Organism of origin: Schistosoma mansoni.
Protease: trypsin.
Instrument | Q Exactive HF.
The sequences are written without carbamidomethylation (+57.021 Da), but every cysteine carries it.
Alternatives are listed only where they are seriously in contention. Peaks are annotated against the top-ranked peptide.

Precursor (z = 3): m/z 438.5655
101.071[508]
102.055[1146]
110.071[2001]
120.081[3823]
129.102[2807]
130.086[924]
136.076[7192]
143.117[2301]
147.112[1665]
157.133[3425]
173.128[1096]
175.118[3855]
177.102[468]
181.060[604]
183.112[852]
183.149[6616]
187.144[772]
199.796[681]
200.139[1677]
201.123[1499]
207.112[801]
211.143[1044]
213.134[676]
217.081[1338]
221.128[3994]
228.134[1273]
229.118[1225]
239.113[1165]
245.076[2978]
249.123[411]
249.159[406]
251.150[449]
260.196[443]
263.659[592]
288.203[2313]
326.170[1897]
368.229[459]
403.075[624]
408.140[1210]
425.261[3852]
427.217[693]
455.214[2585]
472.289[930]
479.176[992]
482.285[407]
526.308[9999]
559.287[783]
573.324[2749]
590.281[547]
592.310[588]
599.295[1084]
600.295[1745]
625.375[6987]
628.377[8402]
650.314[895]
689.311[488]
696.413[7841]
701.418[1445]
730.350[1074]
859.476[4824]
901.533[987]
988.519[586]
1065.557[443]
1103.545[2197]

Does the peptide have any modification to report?
No, nothing to report.

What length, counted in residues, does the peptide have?
Its length is 11 residues.

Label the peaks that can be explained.
* 175.118 = y1
* 288.203 = y2
* 425.261 = y3
* 213.134 = y3(2+)
* 526.308 = y4
* 263.659 = y4(2+)
* 625.375 = y5
* 696.413 = y6
* 859.476 = y7
* 988.519 = y8
* 1103.545 = y9
* 211.143 = b2
* 326.170 = b3
* 455.214 = b4
* 689.311 = b6
* 183.149 = a2
* 427.217 = a4
* 173.128 = internal VT-28
* 183.112 = internal VT-18
* 201.123 = internal VT
* 217.081 = internal DE-28
* 229.118 = internal ID
* 239.113 = internal TH
* 245.076 = internal DE
* 251.150 = internal HL
* 408.140 = internal DEY
* 479.176 = internal DEYA
* 102.055 = imm. E
* 110.071 = imm. H
* 136.076 = imm. Y

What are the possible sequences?
1) PIDEYAVTHLR | 99%

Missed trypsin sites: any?
No, none.

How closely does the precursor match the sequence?
With a calculated m/z of 438.5665, the error comes to -2.2 ppm.

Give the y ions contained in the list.
y1, y2, y3, y4, y5, y6, y7, y8 and y9.

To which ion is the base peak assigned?
The ion y4 accounts for m/z 526.308: the last 4 residues (THLR), charge 1+.